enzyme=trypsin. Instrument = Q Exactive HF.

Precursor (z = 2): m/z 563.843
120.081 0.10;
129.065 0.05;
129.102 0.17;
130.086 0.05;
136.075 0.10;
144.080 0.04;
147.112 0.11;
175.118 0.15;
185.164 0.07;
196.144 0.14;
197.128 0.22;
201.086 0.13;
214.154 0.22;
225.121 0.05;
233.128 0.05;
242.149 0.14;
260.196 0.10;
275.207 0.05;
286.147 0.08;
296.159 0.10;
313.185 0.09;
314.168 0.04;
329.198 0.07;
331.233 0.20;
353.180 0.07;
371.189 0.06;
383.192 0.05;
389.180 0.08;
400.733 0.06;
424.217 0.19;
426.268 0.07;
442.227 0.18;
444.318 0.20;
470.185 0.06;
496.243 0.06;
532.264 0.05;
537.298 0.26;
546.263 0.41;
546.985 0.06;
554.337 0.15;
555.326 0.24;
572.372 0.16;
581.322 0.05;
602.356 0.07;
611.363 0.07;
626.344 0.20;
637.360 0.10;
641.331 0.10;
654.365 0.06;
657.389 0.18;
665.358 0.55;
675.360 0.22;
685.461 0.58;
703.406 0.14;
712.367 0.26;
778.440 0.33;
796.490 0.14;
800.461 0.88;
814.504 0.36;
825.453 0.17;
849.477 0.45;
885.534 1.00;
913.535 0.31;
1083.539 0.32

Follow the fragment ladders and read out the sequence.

Precursor m/z 563.843, charge 2+, neutral mass 1125.671 Da.

The y ions, taken from the C-terminus, build up from water plus a proton (19.018):
y1 147.112: +128.094 = K
y2 260.196: +113.084 = L/I
y3 331.233: +71.037 = A
y4 444.318: +113.085 = L/I
y5 572.372: +128.054 = Q
y6 685.461: +113.089 = L/I
y7 814.504: +129.043 = E
y8 885.534: +71.030 = A
From the last y ion up to MH+: 241.14 = a gap that may be L/I + Q (this step gives no order)

b ladder from the N-terminus, baseline proton = 1.007:
b2 242.149: +241.142 = a gap that may be L/I + Q (this step gives no order)
b3 313.185: +71.036 = A
b4 442.227: +129.042 = E

Reading, N- to C-terminus: <gap 241.142>AELQLALK (unresolved stretches are given as masses). I and L are not distinguished.

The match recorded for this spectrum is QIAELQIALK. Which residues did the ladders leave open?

241.142 Da is QI, whose residues add up to 241.143.
Its calculated mass is 1125.676 Da, and the precursor gives 1125.671.

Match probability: 0.99
Identified fragments:
* 147.112 = y1
* 260.196 = y2
* 331.233 = y3
* 444.318 = y4
* 572.372 = y5
* 685.461 = y6
* 814.504 = y7
* 885.534 = y8
* 242.149 = b2
* 313.185 = b3
* 442.227 = b4
* 129.102 = y1-H2O
* 130.086 = y1-NH3
* 796.490 = y7-H2O
* 225.121 = b2-NH3
* 296.159 = b3-NH3
* 424.217 = b4-H2O
* 537.298 = b5-H2O
* 665.358 = b6-H2O
* 778.440 = b7-H2O
* 849.477 = b8-H2O
* 214.154 = a2
* 555.326 = precursor-NH3^2
* 201.086 = AE internal
* 314.168 = IAE internal
* 353.180 = ELQ-H2O internal
* 371.189 = ELQ internal
* 426.268 = LQIA internal
Probably mixed in: LGLIPNEEIAEHSLR (3+), giving y1 175.118, y5 641.331, y6 712.367, y7 825.453, y9 1083.539